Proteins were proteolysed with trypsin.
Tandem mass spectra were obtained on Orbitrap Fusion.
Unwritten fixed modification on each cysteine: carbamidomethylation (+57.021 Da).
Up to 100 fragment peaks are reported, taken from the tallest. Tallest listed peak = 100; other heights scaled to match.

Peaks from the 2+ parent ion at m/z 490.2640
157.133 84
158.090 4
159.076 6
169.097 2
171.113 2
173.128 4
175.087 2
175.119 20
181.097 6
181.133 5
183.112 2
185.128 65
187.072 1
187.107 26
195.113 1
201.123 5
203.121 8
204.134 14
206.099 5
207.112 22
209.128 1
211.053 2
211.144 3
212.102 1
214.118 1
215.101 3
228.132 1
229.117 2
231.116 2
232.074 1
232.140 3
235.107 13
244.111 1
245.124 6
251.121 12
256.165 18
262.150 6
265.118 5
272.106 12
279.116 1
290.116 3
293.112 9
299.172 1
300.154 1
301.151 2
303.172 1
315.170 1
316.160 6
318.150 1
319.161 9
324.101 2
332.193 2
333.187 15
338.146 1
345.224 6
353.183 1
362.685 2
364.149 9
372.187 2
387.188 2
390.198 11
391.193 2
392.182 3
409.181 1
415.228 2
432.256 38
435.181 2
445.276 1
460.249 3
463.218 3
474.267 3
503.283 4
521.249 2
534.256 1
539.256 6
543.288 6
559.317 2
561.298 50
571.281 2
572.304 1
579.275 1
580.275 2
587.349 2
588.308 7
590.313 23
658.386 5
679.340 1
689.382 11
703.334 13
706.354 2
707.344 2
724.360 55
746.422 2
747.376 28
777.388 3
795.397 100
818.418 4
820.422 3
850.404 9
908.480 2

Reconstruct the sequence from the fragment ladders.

Precursor m/z 490.2640 at 2+ works out to 978.513 Da neutral mass.

The y-ion series, read from the C-terminus, with a start of 19.018 (water plus a proton):
y1 175.119: +156.101 = R
y2 262.150: +87.031 = S
y3 333.187: +71.037 = A
y4 432.256: +99.069 = V
y5 561.298: +129.042 = E
y6 724.360: +163.062 = Y
y7 795.397: +71.037 = A
y8 908.480: +113.083 = L/I
Remaining mass between the last y ion and MH+: 71.04 = A

Here is the b series, read from the N-terminus and starting from a proton (1.007):
b2 185.128: +184.121 = possibly A + L/I
b3 256.165: +71.037 = A

Answer: the peptide is ALAYEVASR, with calculated mass 978.513 Da. The mass differences alone cannot distinguish L from I.

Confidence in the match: 99%
Peak annotations: 157.133 a2, 158.090 y1-17, 171.113 internal VA, 175.119 y1, 185.128 b2, 201.123 internal EV-28, 207.112 internal AY-28, 229.117 internal EV, 235.107 internal AY, 245.124 y2-17, 256.165 b3, 262.150 y2, 265.118 internal YE-28, 293.112 internal YE, 300.154 internal EVA, 316.160 y3-17, 333.187 y3, 362.685 y6^2, 364.149 internal AYE, 387.188 internal EVAS, 392.182 internal YEV, 415.228 y4-17, 432.256 y4, 463.218 internal AYEV, 543.288 y5-18, 561.298 y5, 706.354 y6-18, 724.360 y6, 777.388 y7-18, 795.397 y7, 908.480 y8
Another precursor seems to contribute: GTMVSIADGK, charge 2, m/z 489.75; its peaks: 159.076 b2, 204.134 y2, 290.116 b3, 319.161 y3, 390.198 y4, 503.283 y5, 590.313 y6, 689.382 y7, 820.422 y8